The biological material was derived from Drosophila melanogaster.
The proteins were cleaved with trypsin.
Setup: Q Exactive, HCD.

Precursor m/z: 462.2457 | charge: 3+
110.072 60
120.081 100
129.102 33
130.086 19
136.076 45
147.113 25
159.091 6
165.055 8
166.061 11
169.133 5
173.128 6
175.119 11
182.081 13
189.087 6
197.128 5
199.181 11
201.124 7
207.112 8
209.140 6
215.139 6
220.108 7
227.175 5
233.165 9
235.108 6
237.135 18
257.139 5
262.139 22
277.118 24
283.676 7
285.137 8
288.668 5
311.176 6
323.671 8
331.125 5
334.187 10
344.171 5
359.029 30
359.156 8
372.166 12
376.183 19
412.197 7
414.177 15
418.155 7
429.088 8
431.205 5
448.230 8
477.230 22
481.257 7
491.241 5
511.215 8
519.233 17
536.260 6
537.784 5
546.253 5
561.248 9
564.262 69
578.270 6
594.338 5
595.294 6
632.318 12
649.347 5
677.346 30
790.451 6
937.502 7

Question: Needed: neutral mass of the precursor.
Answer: The expression (m/z − 1.00728) × 3 evaluates to 1383.715 Da.

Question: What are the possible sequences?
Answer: NPVHFLLSTNDK
How sure: almost certain

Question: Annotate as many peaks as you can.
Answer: 120.081 imm. F; 564.262 y5; 110.072 imm. H; 129.102 y1-H2O; 677.346 y6; 147.113 y1; 262.139 y2; 477.230 y4; 130.086 y1-NH3; 376.183 y3; 237.135 internal VH; 199.181 internal LL-CO; 334.187 internal PVH; 359.156 y3-NH3; 285.137 internal HF; 448.230 b4; 201.124 internal LS; 481.257 internal PVHF; 418.155 internal STND; 937.502 y8; 189.087 internal ST; 173.128 internal LS-CO; 595.294 b5; 578.270 b5-NH3; 209.140 internal VH-CO; 537.784 y9++; 594.338 internal PVHFL; 169.133 internal PV-CO; 546.253 y5-H2O; 257.139 internal HF-CO; 331.125 internal TND; 197.128 internal PV; 431.205 b4-NH3; 227.175 internal LL

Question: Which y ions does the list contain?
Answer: y1, y2, y3, y4, y5, y6, y8 and y9.

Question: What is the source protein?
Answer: Protein phosphatase PP2A 55 kDa regulatory subunit (tws, P36872), residues 159 to 170; number of other genes with the same peptide: 1.

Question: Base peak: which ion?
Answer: The peak at m/z 120.081 comes from imm. F, that is, the immonium ion of phenylalanine.